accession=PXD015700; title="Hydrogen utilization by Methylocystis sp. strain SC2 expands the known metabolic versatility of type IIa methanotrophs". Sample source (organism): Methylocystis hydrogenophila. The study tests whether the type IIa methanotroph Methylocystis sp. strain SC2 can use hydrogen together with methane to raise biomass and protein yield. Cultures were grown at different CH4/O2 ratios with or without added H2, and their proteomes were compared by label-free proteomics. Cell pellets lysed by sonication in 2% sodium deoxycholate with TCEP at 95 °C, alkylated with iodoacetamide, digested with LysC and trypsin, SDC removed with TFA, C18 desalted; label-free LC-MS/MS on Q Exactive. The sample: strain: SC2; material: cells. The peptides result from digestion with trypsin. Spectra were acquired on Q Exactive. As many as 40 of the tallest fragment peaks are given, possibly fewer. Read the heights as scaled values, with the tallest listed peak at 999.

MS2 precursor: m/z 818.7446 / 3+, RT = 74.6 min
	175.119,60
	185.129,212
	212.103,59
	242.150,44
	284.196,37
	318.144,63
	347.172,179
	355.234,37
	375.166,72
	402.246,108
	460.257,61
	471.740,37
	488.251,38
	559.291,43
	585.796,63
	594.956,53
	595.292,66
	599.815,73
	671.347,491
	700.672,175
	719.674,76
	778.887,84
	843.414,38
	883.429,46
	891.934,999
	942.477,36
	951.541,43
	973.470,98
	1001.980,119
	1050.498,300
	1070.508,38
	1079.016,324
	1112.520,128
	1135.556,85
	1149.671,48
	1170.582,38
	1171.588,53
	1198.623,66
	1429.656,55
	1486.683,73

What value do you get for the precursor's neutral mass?
2453.212 Da. Working: subtract the proton mass 1.00728 from the m/z, then multiply by 3.

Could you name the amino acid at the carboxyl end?
The residue is arginine (R).

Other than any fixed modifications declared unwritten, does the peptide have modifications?
None.

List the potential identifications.
IAIGPGYPEGTIDLDRDPGDNIR (confidence 99%)

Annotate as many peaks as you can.
- 175.12: y1
- 185.13: b2
- 212.10: internal GPG
- 242.15: internal AIG
- 318.14: internal PGY
- 355.23: b4
- 375.17: internal GPGY
- 402.25: y3
- 471.74: y8++
- 585.80: y10++
- 671.35: y6
- 719.67: y20+++
- 778.89: y14++
- 843.41: y15++
- 891.93: y16++
- 942.48: y8
- 973.47: y17++
- 1001.98: y18++
- 1050.50: y19++
- 1070.51: y20-NH3++
- 1079.02: y20++
- 1135.56: y21++
- 1170.58: y10
- 1171.59: y10 isotope